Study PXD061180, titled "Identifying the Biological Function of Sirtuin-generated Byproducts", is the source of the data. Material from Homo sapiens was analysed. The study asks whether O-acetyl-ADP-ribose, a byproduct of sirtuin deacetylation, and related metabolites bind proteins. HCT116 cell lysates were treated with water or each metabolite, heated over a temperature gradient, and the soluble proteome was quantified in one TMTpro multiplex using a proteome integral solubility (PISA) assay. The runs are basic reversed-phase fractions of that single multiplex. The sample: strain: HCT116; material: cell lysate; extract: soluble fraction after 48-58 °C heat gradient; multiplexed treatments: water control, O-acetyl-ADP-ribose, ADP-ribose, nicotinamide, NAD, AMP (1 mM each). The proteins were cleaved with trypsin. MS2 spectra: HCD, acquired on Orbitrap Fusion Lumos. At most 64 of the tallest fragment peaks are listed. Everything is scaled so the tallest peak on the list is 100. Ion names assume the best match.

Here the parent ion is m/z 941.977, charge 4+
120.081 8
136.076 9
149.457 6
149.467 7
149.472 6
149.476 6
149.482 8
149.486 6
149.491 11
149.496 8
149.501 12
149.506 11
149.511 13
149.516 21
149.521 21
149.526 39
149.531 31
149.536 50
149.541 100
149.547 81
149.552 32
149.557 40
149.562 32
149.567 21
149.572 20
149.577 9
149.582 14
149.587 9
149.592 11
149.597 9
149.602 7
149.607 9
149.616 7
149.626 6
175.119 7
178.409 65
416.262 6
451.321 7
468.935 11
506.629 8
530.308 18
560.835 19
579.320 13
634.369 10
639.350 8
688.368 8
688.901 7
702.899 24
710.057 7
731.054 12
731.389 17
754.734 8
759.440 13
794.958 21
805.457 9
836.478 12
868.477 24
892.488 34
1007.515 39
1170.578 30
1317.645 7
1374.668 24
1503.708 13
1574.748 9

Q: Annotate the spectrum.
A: 175.119 = y1+; 416.262 = y3+; 805.457 = y6+; 892.488 = y7+; 1007.515 = y8+; 1170.578 = y9+; 1317.645 = y10+; 1374.668 = y11+; 1503.708 = y12+; 1574.748 = y13+; 560.835 = b5++; 634.369 = b6++; 702.899 = b7++; 468.935 = b7+++; 759.440 = b8++; 506.629 = b8+++; 794.958 = b9++; 530.308 = b9+++; 868.477 = b10++; 579.320 = b10+++; 688.368 = b13+++; 731.054 = b14+++; 754.734 = b15+++; 120.081 = imm. F; 136.076 = imm. Y; 731.389 = b14+++ M+1

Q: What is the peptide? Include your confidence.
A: (tmtpro)-GNK(tmtpro)PDFHLAM(ox)PTEQAEGFYN(deam)SFLEQLR 99%